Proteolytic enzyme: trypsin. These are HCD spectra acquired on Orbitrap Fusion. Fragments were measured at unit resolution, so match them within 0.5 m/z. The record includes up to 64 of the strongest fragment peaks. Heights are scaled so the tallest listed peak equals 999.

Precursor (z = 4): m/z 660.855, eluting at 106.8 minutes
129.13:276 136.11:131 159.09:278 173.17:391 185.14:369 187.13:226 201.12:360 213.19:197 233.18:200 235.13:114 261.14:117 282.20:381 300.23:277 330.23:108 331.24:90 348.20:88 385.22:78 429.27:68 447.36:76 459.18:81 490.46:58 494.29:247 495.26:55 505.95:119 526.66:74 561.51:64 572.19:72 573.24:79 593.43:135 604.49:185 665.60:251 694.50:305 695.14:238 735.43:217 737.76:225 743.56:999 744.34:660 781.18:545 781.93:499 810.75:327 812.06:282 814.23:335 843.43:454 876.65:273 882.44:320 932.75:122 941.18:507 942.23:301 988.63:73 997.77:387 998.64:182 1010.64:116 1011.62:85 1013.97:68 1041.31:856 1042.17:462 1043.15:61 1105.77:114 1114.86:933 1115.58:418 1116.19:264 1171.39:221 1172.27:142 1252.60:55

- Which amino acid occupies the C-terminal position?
  R = arginine.

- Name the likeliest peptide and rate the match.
  ISVIFSLEELKEIEKDCAVYVGR, probability 99%

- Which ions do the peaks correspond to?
  imm(Y) 136.11
a2 173.17
b2 201.12
b3-H2O 282.20
b3 300.23
a4 385.22
y4 494.29
y4 M+1 495.26
y9^2+ 505.95
y5 593.43
y17^3+ 665.60
y18^3+ 694.50
b12^2+ 695.14
y19^3+ 743.56
y20^3+ 781.18
y14^2+ 812.06
y21^3+ 814.23
y22^3+ 843.43
y15^2+ 876.65
y8 882.44
y16^2+ 941.18
y17-H2O^2+ 988.63
y17^2+ 997.77
y9 1010.64
y9 M+1 1011.62
y18^2+ 1041.31
y19-H2O^2+ 1105.77
y19^2+ 1114.86
y20^2+ 1171.39
y11 1252.60

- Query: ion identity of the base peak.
  The peak at m/z 743.56 is assigned to y19^3+, which represents the last 19 residues (FSLEELKEIEKDCAVYVGR), charge 3+.

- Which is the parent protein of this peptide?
  Gamma-tubulin complex component 6 (Tubgcp6, G5E8P0), residues 623 to 645.

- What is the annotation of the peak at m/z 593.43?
  The ion y5 accounts for m/z 593.43: the last 5 residues (VYVGR), charge 1+.

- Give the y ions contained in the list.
  y4, y5, y8, y9, y11, y14, y15, y16, y17, y18, y19, y20, y21 and y22.